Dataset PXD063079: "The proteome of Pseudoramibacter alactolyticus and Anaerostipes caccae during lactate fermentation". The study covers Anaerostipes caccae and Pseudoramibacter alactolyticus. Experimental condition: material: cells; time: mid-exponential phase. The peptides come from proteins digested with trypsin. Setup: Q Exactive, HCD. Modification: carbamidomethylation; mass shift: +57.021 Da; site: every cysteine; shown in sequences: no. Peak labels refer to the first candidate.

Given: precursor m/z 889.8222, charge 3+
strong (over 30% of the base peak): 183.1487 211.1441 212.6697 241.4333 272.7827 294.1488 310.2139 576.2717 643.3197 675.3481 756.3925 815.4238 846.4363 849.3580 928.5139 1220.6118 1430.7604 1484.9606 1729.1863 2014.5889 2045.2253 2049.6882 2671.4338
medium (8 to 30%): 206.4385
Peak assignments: y2+ (294.15), y5+ (643.32), y6+ (756.39), y10+ (1220.61), y12+ (1430.76), b9+ (815.42), b10+ (928.51), int PIV (310.21)
Call: GLVTQASSAIPIVPLYMAVLYSVM[Oxidation]K
Probability: 90%
Formula: C123H203N27O34S2
Theoretical neutral mass: 2666.4427 Da
Mass error: +0.8 ppm
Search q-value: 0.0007
Organism: Anaerostipes caccae
Measured neutral mass: 2666.445 Da
Order not fixed by the main ion series: G1-A9, P11-V13, P14-L15, Y16-V19, Y21-V23, M24-K25